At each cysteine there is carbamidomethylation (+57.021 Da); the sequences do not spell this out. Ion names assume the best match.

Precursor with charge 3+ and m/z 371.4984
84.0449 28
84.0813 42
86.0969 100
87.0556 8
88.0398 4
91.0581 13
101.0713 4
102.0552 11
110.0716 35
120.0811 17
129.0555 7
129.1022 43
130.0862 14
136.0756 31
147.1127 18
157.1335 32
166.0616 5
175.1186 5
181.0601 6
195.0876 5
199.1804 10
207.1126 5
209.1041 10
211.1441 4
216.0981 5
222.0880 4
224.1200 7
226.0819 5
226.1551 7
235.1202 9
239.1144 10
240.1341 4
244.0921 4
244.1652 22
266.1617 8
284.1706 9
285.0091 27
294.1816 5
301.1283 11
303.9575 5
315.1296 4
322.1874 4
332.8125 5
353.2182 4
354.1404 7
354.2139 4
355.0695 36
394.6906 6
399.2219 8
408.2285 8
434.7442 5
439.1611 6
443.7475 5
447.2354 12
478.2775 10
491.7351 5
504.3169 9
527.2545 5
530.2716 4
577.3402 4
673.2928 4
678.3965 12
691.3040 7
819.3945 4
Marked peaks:
imm(E-H2O): 84.0449
imm(K-NH3): 84.0813
imm(N): 87.0556
a1: 101.0713
imm(E): 102.0552
imm(H): 110.0716
imm(F): 120.0811
y1-H2O: 129.1022
y1-NH3: 130.0862
imm(Y): 136.0756
y1: 147.1127
y3++: 224.1200
b2-NH3: 226.0819
y2-H2O: 266.1617
y2: 284.1706
b3-H2O: 354.1404
y3: 447.2354
y4-CH4SO: 530.2716
Best match: QNEFM(+15.99)YHK
Estimated confidence: 90%
Other candidates: none
Chemical formula: C49H69N13O15S | Intensity explained: 39% | From protein: Histone-lysine N-methyltransferase Smyd1 (Smyd1, P97443) | Measured neutral mass: 1111.473 Da | Order not shown by the fragments: Q1-M5

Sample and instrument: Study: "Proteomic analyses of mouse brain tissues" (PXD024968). Biological source: Mus musculus. The study examines brain proteome changes in a creatine transporter (Slc6a8) knockout mouse model of creatine transporter deficiency and the effect of intranasal dodecyl creatine ester treatment. Label-free proteomics was done on cortex, hippocampus, cerebellum, brain stem and muscle from wild-type, vehicle-treated knockout and treated knockout mice (8 per group). This run set holds vehicle-treated knockout and wild-type mice. The digest was prepared with trypsin. Measured on Q Exactive HF (HCD).